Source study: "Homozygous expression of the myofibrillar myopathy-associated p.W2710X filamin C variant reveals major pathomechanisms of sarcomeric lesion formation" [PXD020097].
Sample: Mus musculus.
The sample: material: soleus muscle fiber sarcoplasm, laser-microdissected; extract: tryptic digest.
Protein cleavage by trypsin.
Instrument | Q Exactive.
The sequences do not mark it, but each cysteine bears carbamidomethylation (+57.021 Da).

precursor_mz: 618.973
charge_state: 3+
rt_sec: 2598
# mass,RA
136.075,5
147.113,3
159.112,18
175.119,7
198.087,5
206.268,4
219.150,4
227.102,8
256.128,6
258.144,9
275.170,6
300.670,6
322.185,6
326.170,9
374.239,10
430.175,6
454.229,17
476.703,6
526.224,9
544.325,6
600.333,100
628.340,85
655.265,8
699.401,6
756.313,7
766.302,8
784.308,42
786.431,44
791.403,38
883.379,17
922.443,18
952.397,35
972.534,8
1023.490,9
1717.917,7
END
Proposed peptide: ASHTEEEVSVSVPEVQK (high)
Modified residues: none; Formula: C78H127N21O31; Calculated monoisotopic mass: 1853.9007 Da; Bond coverage: 10 of 16; Source protein: Titin (Ttn, A2ASS6); Residues: 10136-10152; Protein's organism: Mus musculus; Peptide ends: one end was not made by the enzyme
Peak labels:
147.113  y1
227.102  int(PE)
258.144  y2-NH3
275.170  y2
300.670  y5 2+
326.170  int(VPE)
374.239  y3
454.229  int(PEVQ)
476.703  b9-H2O 2+
526.224  b5
600.333  y5
655.265  b6
699.401  y6
756.313  a7
766.302  b7-H2O
784.308  b7
786.431  y7
883.379  b8
952.397  b9-H2O
972.534  y9